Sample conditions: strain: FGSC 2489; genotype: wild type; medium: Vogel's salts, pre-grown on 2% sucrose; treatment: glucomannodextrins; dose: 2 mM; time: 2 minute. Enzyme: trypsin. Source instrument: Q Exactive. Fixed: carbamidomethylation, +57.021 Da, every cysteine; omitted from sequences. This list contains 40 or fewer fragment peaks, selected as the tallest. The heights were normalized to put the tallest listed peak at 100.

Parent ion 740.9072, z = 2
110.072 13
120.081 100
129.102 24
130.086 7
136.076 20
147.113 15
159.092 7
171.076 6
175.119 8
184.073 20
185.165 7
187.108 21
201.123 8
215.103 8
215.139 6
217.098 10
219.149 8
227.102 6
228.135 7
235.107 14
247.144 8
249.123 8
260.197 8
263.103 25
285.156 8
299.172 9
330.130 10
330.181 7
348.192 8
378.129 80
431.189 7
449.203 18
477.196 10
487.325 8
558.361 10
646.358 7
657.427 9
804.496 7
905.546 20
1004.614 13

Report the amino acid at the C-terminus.
K = lysine.

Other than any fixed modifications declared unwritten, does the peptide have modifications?
No, none to report.

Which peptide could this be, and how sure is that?
FDDVVTFVANIIK [99%]

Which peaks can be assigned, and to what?
147.113 (y1), 260.197 (y2), 487.325 (y4), 558.361 (y5), 657.427 (y6), 804.496 (y7), 905.546 (y8), 1004.614 (y9), 263.103 (b2), 378.129 (b3), 477.196 (b4), 129.102 (y1-H2O), 130.086 (y1-NH3), 235.107 (a2), 449.203 (a4), 187.108 (internal-DV-CO), 201.123 (internal-VT), 215.103 (internal-DV), 219.149 (internal-FV-CO), 228.135 (internal-NI), 247.144 (internal-FV), 249.123 (internal-TF), 285.156 (internal-VAN), 299.172 (internal-ANI), 330.130 (internal-DDV), 330.181 (internal-VTF-H2O), 348.192 (internal-VTF), 120.081 (imm(F))